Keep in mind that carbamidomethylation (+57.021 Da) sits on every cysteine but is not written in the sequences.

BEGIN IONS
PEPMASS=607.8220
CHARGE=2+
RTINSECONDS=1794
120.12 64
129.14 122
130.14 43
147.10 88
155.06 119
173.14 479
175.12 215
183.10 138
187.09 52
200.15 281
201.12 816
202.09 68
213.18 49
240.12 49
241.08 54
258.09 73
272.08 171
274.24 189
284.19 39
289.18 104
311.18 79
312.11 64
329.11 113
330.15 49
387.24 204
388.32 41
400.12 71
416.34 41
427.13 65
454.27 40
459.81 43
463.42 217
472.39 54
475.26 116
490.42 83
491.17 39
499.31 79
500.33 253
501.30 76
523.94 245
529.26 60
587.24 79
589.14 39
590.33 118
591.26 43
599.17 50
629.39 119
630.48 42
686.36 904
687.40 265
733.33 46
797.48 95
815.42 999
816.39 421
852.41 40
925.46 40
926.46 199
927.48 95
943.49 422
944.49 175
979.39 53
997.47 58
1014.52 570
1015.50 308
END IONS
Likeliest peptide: AEAQEGELLVR (prob. 99%)
Formula: C51H87N15O19 | Calculated mass: 1213.6303 Da | Intensity explained: 73% | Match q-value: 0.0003 | Species: Homo sapiens | Neutral mass: 1213.629 Da | Order not shown by the fragments: A1-E2
Fragment annotation: y1 (175.12), y2 (274.24), y3 (387.24), y4 (500.33), y5 (629.39), y6 (686.36), y7 (815.42), y8 (943.49), y8++ (472.39), y9 (1014.52), b2 (201.12), b3 (272.08), b4 (400.12), b5 (529.26), y7-H2O (797.48), y8-H2O (925.46), y8-NH3 (926.46), y8-H2O++ (463.42), y9-NH3 (997.47), b2-H2O (183.10), a2 (173.14), y3 isotope (388.32), y5 isotope (630.48), y6 isotope (687.40), y7 isotope (816.39), y8-NH3 isotope (927.48), y8 isotope (944.49), y9 isotope (1015.50)

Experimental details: The sample is from Homo sapiens. Experimental condition: material: skeletal muscle biopsy; clinical group: healthy (no neuromuscular disorder); extract: whole tissue protein lysate, tryptic digest. Digestion: trypsin. Peptides were fragmented with HCD and the spectra were recorded on Orbitrap Fusion Lumos. Fragments were measured at unit resolution, so match them within 0.5 m/z.